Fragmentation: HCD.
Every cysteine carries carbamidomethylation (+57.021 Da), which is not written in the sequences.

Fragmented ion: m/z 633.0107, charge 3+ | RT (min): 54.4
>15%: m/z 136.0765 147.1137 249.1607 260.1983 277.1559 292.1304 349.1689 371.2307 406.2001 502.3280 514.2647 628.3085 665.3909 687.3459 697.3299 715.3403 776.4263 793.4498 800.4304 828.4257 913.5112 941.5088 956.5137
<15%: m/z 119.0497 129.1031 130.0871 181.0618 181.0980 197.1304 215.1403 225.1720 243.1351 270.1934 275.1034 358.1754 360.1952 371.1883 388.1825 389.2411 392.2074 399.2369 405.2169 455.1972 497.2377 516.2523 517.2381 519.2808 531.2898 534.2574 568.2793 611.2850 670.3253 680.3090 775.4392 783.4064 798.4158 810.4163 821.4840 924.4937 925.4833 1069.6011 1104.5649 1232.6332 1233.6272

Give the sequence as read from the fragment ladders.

The neutral mass of the precursor (m/z 633.0107, 3+) is 1896.010 Da.

y series, read from the C-terminus, starting from water plus a proton (19.018):
y1 147.1137: +128.0959 = K
y2 260.1983: +113.0846 = L/I
y3 389.2411: +129.0428 = E
y4 502.3280: +113.0869 = L/I
y5 665.3909: +163.0629 = Y
y6 793.4498: +128.0589 = Q
y7 956.5137: +163.0639 = Y
y8 1069.6011: +113.0874 = L/I
Final y -> MH+: 827.42 = a gap, left open

Here is the b series, read from the N-terminus and starting from a proton (1.007):
b2 270.1934: +269.1861 = maybe L/I + R; order not shown
b3 399.2369: +129.0435 = E
b4 514.2647: +115.0278 = D
b5 628.3085: +114.0438 = N
b6 715.3403: +87.0318 = S
b7 828.4257: +113.0854 = L/I
b8 941.5088: +113.0831 = L/I
b9 1104.5649: +163.0561 = Y
b10 1232.6332: +128.0683 = Q

That gives <gap 269.1861>EDNSLLYQYLELK; these steps do not settle the rest. Any L could be I.

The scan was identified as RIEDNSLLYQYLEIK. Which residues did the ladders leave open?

The gap of 269.1861 is RI, calculated 269.185.
Total: 1895.999 Da calculated, 1896.010 Da from the precursor.

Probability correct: 0.99
Ions assigned:
147.11: y1
260.20: y2
389.24: y3
502.33: y4
665.39: y5
793.45: y6
956.51: y7
1069.60: y8
270.19: b2
399.24: b3
514.26: b4
628.31: b5
715.34: b6
358.18: b6++
828.43: b7
941.51: b8
1104.56: b9
1232.63: b10
129.10: y1-H2O
130.09: y1-NH3
371.23: y3-H2O
775.44: y6-H2O
776.43: y6-NH3
497.24: b4-NH3
611.29: b5-NH3
697.33: b6-H2O
349.17: b6-H2O++
810.42: b7-H2O
406.20: b7-NH3++
687.35: a6
800.43: a7
913.51: a8
215.14: int. IE-CO
243.14: int. IE
249.16: int. LY-CO
277.16: int. LY
292.13: int. YQ
405.22: int. LYQ
455.20: int. YQY
519.28: int. YLEI
534.26: int. QYLE
568.28: int. LYQY
136.08: imm(Y)